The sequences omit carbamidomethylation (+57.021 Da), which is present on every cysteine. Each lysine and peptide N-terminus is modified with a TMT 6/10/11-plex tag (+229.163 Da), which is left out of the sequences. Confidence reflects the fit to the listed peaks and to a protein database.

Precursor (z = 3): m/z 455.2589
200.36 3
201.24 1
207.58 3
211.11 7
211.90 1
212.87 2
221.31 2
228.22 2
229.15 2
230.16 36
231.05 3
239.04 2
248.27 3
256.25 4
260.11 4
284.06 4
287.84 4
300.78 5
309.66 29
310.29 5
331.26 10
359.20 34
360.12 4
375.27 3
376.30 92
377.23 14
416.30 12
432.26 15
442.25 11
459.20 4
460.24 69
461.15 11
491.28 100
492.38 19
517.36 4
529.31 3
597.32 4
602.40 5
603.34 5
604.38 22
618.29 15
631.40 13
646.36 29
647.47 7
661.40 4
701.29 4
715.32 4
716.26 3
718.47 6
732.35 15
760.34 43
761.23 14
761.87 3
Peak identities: 331.26 = a1 | 359.20 = b1 | 360.12 = b1 13C | 376.30 = y1 | 377.23 = y1 13C | 432.26 = a2 | 442.25 = b2-H2O | 460.24 = b2 | 461.15 = b2 13C | 491.28 = y2 | 492.38 = y2 13C | 604.38 = y3 | 618.29 = a3 | 646.36 = b3 | 647.47 = b3 13C | 718.47 = y4 | 760.34 = b4 | 761.23 = b4 13C
Shortlist: {"ETWNIDK": "high"}
Formula: C56[13C]8H100N12[15N]2O18 | Matched intensity: 71% | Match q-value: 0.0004 | Protein: Sucrase-isomaltase, intestinal (Mgam, A0A571BF69) | Taxon: Mus musculus | Order taken from the database: none

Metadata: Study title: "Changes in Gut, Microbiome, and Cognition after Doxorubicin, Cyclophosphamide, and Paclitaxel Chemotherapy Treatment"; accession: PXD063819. Sample from Mus musculus. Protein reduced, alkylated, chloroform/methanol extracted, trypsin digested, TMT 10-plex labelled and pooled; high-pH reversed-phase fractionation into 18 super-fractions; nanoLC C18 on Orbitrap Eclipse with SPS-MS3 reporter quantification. Proteolysis was carried out with trypsin. The spectra were recorded on Orbitrap Eclipse. Fragment m/z values are accurate only to about 0.5.